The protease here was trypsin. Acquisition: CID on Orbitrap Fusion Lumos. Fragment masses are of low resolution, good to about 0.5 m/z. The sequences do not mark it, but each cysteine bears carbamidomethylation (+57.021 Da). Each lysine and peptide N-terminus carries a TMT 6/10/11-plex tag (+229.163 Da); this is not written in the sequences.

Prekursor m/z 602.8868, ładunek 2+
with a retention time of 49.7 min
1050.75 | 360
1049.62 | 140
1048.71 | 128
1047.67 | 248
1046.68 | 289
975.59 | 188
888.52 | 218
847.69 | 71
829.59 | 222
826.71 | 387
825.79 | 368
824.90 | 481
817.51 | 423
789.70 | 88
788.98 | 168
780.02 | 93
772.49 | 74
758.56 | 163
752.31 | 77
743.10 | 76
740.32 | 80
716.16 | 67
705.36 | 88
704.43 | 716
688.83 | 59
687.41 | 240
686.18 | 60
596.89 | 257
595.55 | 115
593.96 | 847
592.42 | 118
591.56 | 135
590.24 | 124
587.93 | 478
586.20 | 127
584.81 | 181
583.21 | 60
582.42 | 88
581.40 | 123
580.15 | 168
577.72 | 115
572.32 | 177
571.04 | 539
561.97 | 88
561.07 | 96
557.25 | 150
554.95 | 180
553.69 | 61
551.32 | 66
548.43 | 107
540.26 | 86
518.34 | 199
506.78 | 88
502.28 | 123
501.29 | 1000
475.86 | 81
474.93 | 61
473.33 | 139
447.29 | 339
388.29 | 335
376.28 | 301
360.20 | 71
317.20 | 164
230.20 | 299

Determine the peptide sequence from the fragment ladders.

The uncharged mass of the precursor at m/z 602.8868 (2+) is 1203.759 Da.

y ions in order from the C-terminus, measured from water plus a proton (19.018):
y1 376.28: +357.26 = K(+229.16)
y2 447.29: +71.01 = A
y3 518.34: +71.05 = A
y? 704.43: +186.09 = tentatively W, or A + D, or E + G, or S + V, order unknown
y? 817.51: +113.08 = L/I
y? 888.52: +71.01 = A
Between the last y ion and the whole peptide (MH+): 316.25 = S with the terminal +229.16

The b ions, taken from the N-terminus, build up from a proton (1.007):
b1 317.20: +316.19 = S with the terminal +229.16
b2 388.29: +71.09 = A
b3 501.29: +113.00 = L/I
b? 687.41: +186.12 = tentatively W, or A + D, or E + G, or S + V, order unknown
b? 758.56: +71.15 = A
b? 829.59: +71.03 = A
The gap from the last b ion to the whole peptide (MH+, less water) is 357.17, which corresponds to K(+229.16)

Sequence with mass gaps: SAL[186.12 Da]AAK. L = Leu or Ile.

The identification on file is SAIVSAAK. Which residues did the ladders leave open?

Gap 186.12 -> VS (186.100)
The peptide's calculated mass is 1203.759 Da.

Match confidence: 0.98
Marked peaks: 317.20 b1+, 360.20 a2+, 376.28 y1+, 388.29 b2+, 447.29 y2+, 473.33 a3+, 501.29 b3+, 502.28 b3+ iso1, 518.34 y3+, 593.96 parent-H2O++, 687.41 b5+, 704.43 y5+, 705.36 y5+ iso1, 758.56 b6+, 817.51 y6+, 829.59 b7+, 888.52 y7+